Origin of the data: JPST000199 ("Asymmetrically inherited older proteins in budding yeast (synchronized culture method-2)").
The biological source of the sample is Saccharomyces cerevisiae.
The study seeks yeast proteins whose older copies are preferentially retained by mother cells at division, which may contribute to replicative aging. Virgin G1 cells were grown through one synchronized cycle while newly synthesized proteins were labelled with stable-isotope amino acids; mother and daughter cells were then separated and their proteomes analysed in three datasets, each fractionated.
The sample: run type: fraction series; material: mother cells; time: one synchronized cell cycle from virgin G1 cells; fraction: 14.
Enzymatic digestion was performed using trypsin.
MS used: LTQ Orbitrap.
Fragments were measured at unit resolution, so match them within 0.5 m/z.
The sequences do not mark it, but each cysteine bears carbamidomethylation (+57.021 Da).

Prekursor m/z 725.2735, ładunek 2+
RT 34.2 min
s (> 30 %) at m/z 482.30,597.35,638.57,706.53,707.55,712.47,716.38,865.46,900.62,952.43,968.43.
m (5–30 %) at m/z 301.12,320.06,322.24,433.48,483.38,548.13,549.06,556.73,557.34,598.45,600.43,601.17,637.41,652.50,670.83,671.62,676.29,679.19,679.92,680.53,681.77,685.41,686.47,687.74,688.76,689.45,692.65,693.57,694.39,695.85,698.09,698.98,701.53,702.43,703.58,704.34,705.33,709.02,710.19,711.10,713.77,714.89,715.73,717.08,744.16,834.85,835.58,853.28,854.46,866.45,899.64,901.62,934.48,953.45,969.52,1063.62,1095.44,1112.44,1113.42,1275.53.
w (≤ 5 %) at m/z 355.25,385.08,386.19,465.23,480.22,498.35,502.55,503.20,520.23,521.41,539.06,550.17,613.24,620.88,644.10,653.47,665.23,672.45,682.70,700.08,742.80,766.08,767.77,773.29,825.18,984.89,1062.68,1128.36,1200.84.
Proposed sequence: SSYCSHMDCFR
Match probability: 0.99
PTMs: only the fixed ones
Chemical formula: C58H84N18O20S3
Calculated monoisotopic mass: 1448.5271 Da
Bond coverage: 7 of 10
Neutral mass: 1448.532 Da
Assigned peaks:
* 322.24 = y2
* 482.30 = y3
* 597.35 = y4
* 865.46 = y6
* 433.48 = y6^2
* 952.43 = y7
* 1112.44 = y8
* 556.73 = y8^2
* 681.77 = y10^2
* 498.35 = b4
* 853.28 = b7
* 968.43 = b8
* 1128.36 = b9
* 465.23 = y3-NH3
* 934.48 = y7-H2O
* 1095.44 = y8-NH3
* 480.22 = b4-H2O
* 704.34 = b6-H2O
* 694.39 = a6
* 638.57 = y9^2 or b10^2
* 1275.53 = y9 or b10
* 716.38 = parent-H2O^2
* 483.38 = y3 isotope
* 598.45 = y4 isotope
* 854.46 = b7 isotope
* 866.45 = y6 isotope
* 953.45 = y7 isotope
* 969.52 = b8 isotope
* 1113.42 = y8 isotope